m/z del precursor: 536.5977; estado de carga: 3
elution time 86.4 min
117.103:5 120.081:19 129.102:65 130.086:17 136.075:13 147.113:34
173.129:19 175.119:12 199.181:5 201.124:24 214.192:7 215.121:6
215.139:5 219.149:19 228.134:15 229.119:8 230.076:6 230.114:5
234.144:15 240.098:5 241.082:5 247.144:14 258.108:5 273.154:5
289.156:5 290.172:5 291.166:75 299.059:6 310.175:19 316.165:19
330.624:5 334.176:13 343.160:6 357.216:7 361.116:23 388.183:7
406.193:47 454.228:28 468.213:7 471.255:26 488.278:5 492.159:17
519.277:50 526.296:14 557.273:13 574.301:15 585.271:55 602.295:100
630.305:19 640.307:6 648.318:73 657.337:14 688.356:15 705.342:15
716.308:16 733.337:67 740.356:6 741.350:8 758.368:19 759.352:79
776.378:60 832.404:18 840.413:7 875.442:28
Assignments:
m/z 147.113: y1 +K
m/z 234.144: y2 +S
m/z 291.166: y3 +G
m/z 406.193: y4 +D
m/z 519.277: y5 +L
m/z 648.318: y6 +E
m/z 776.378: y7 +Q
m/z 875.442: y8 +V
m/z 357.216: b3 +KID
m/z 471.255: b4 +N
m/z 602.295: b5 +M
m/z 733.337: b6 +M
m/z 832.404: b7 +V
m/z 129.102: y1-18
m/z 130.086: y1-17
m/z 273.154: y3-18
m/z 388.183: y4-18
m/z 630.305: y6-18
m/z 758.368: y7-18
m/z 759.352: y7-17
m/z 454.228: b4-17
m/z 585.271: b5-17
m/z 716.308: b6-17
m/z 214.192: a2
m/z 574.301: a5
m/z 705.342: a6
m/z 201.124: internal ID-28
m/z 228.134: internal VQ
m/z 229.119: internal ID
m/z 230.076: internal DN
m/z 230.114: internal QE-28
m/z 240.098: internal QE-18
m/z 258.108: internal QE
m/z 343.160: internal IDN
m/z 361.116: internal DNM
m/z 492.159: internal DNMM
ID: KIDNMMVQELDGSK, 0.99
PTMs: none; Elemental formula: C66H114N18O24S2; Error: +1.1 ppm; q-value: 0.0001; Order not shown by the fragments: K1-D3

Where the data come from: Digest: trypsin. Measurements were performed with Q Exactive Plus as the instrument.